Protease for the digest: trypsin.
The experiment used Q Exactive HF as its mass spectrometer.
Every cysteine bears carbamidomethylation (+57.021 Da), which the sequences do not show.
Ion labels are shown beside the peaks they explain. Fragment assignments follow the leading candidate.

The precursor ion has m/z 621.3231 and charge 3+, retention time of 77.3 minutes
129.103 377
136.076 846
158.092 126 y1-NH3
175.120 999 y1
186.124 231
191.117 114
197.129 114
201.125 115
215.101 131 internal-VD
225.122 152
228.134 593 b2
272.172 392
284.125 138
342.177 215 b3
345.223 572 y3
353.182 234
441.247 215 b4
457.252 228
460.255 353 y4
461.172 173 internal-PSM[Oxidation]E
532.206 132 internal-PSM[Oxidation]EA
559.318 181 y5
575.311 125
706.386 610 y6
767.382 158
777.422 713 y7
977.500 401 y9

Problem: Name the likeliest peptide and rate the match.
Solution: {"VQNVLPSM[Oxidation]EAAFVDIGR": "very high, 99%"}

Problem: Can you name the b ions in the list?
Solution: b2, b3 and b4.